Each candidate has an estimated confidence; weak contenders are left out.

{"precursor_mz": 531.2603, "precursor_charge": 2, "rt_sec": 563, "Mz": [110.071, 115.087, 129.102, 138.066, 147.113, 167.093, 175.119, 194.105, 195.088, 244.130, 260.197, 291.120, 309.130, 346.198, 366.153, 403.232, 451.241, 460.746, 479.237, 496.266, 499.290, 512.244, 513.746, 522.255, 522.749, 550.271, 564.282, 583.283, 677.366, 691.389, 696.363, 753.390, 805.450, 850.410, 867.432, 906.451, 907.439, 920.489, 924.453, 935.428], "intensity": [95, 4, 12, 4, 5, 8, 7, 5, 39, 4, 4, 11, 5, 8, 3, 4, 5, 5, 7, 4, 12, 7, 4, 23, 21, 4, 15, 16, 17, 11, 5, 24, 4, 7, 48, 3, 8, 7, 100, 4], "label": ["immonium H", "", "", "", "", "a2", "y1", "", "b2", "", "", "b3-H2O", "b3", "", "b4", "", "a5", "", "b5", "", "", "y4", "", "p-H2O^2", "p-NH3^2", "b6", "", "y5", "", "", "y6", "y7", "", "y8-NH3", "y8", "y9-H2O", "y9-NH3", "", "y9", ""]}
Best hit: HGNGLAYSSR
Assignment confidence: 99%
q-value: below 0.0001 | From protein: Pantothenate synthetase (panC, B2UND0) | Species: Akkermansia muciniphila | Neutral mass: 1060.506 Da | Residues whose order the peaks leave open: Y7-S9
Looks chimeric with: AADKLGTQMK, charge 2, m/z 531.78; its peaks: y1 147.113, b5 499.290, y5 564.282, y6 677.366, y8 920.489

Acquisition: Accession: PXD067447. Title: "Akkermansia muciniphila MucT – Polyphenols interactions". The sample was prepared from Akkermansia muciniphila ATCC BAA-835. Recorded for this sample: strain: MucT (ATCC BAA-835); material: cells; medium: basal medium; treatment: vehicle control; time: 21 h. Digestion was done with trypsin. Instrument = Orbitrap Exploris 480; fragmentation = HCD.